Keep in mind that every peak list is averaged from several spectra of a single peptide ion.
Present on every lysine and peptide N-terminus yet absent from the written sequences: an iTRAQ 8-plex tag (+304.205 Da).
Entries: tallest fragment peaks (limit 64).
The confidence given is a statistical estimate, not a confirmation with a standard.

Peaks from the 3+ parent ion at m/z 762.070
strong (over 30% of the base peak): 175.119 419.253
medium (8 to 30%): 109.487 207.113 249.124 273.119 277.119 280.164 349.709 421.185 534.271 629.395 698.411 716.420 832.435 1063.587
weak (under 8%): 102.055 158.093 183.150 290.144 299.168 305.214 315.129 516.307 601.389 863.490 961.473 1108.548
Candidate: NPLSFEALFENALLMDR
Confidence in the match: 99%
Lower-ranked matches: -
Modifications: only the fixed ones
Elemental formula: C96[13C]7H162N25[15N]O30S
Intensity explained: 84%
From protein: protein SLOW GREEN 1, chloroplastic (SG1, Q9LS48)
Species: Arabidopsis thaliana
Peak identities: {"y_1": 175.119, "y_2": 290.144, "y_3": 421.185, "y_4": 534.271, "y_7": 832.435, "y_8": 961.473, "y_9": 1108.548, "b_1": 419.253, "b_2": 516.307, "b_3": 629.395, "b_4": 716.420, "b_5": 863.490, "b_7": 1063.587, "y_1-NH3": 158.093, "y_2-NH3": 273.119, "b_4-H2O": 698.411, "a_3": 601.389, "internal-FE-CO": 249.124, "internal-FE": 277.119, "internal-NAL": 299.168, "internal-ENA": 315.129, "imm E": 102.055, "tag ion": 305.214}

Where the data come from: Source species: Arabidopsis thaliana. Fragmentation method: HCD.